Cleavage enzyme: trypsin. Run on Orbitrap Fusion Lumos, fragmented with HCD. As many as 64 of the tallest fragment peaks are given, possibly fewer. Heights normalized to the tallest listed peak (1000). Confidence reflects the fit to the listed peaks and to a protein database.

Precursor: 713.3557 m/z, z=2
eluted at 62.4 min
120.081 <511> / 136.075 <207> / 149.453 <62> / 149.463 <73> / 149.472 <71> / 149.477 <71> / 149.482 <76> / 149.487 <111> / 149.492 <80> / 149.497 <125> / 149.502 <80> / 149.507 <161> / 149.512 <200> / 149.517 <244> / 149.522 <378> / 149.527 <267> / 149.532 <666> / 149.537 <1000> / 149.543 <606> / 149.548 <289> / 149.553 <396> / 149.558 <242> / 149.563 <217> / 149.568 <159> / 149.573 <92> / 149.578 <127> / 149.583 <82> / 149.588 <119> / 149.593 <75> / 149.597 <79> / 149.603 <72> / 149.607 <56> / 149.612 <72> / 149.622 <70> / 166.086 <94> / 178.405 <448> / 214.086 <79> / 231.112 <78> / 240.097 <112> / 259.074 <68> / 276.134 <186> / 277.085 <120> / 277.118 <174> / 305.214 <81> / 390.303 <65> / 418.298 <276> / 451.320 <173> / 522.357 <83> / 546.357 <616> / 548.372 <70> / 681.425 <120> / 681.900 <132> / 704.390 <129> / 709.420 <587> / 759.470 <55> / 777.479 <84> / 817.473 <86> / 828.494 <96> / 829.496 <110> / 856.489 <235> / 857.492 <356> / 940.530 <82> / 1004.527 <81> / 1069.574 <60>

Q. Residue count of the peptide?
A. 8 residues long.

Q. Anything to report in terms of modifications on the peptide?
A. Yes, it carries a TMTpro tag on the N-terminus and oxidation on M5.

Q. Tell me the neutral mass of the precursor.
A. The calculation (m/z − 1.00728) × 2 returns 1424.697 Da.

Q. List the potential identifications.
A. [TMTpro]-LQYFM[Oxidation]EQF, probability 0.99

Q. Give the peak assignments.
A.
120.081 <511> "immonium F" / 136.075 <207> "immonium Y" / 149.453 <62> "none" / 149.463 <73> "none" / 149.472 <71> "none" / 149.477 <71> "none" / 149.482 <76> "none" / 149.487 <111> "none" / 149.492 <80> "none" / 149.497 <125> "none" / 149.502 <80> "none" / 149.507 <161> "none" / 149.512 <200> "none" / 149.517 <244> "none" / 149.522 <378> "none" / 149.527 <267> "none" / 149.532 <666> "none" / 149.537 <1000> "none" / 149.543 <606> "none" / 149.548 <289> "none" / 149.553 <396> "none" / 149.558 <242> "none" / 149.563 <217> "none" / 149.568 <159> "none" / 149.573 <92> "none" / 149.578 <127> "none" / 149.583 <82> "none" / 149.588 <119> "none" / 149.593 <75> "none" / 149.597 <79> "none" / 149.603 <72> "none" / 149.607 <56> "none" / 149.612 <72> "none" / 149.622 <70> "none" / 166.086 <94> "y1" / 178.405 <448> "none" / 214.086 <79> "none" / 231.112 <78> "none" / 240.097 <112> "none" / 259.074 <68> "none" / 276.134 <186> "y2-H2O" / 277.085 <120> "none" / 277.118 <174> "y2-NH3" / 305.214 <81> "intact tag" / 390.303 <65> "a1" / 418.298 <276> "b1" / 451.320 <173> "none" / 522.357 <83> "none" / 546.357 <616> "b2" / 548.372 <70> "none" / 681.425 <120> "a3" / 681.900 <132> "none" / 704.390 <129> "none" / 709.420 <587> "b3" / 759.470 <55> "none" / 777.479 <84> "none" / 817.473 <86> "none" / 828.494 <96> "a4" / 829.496 <110> "none" / 856.489 <235> "b4" / 857.492 <356> "none" / 940.530 <82> "none" / 1004.527 <81> "none" / 1069.574 <60> "none"

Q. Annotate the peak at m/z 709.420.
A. m/z 709.420 is identified as b3, representing the first 3 residues (LQY), charge 1+.